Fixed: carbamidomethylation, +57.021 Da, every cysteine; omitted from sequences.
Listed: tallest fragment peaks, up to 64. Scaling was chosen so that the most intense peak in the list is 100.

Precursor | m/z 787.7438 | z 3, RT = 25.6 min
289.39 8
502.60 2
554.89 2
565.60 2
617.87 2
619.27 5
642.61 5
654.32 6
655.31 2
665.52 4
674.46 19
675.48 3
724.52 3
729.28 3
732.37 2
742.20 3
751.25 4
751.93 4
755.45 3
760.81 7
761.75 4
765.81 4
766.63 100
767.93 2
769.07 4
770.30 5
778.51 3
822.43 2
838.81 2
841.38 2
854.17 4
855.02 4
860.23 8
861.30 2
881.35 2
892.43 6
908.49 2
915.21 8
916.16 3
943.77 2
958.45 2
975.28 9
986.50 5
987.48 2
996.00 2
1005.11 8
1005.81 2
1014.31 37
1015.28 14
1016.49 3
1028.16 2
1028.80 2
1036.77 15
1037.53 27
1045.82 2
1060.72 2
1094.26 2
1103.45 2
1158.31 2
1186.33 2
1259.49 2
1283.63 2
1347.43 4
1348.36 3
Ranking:
#1 VLVRADFNVPM[+15.9949]KDGAITNDNR, 99%
Chemical formula: C100H165N31O33S | Theoretical neutral mass: 2360.1907 Da | Mass error: +8.0 ppm | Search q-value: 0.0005 | Source protein: Phosphoglycerate kinase (pgk, A0A2T5IN96) | Position in protein: 16-36 | Neutral mass: 2360.210 Da | Order not fixed by the main ion series: V1-D6, F7-N8, P10-M11, G14-A15, T17-D19, N20-R21
Peak assignments:
* 619.27 = y5
* 732.37 = y6
* 860.23 = y8
* 975.28 = y9
* 1103.45 = y10
* 1347.43 = y12
* 674.46 = y12(2+)
* 854.17 = y15(2+)
* 654.32 = b6
* 915.21 = b8
* 1014.31 = b9
* 751.25 = b13(2+)
* 1036.77 = b19(2+)
* 655.31 = b6+i
* 861.30 = y8+i
* 916.16 = b8+i
* 1015.28 = b9+i
* 1348.36 = y12+i

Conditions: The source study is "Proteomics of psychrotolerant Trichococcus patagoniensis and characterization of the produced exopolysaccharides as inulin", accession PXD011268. Source species: Trichococcus patagoniensis. Conditions of this sample: strain: DSM 18806T; material: cells; treatment: growth at 0 °C; extract: French press lysate, in-gel tryptic digest; fraction: gel slice c. Proteolysis: trypsin. Peptides were fragmented with CID and the spectra were recorded on LTQ Orbitrap. Fragment m/z values are accurate only to about 0.5.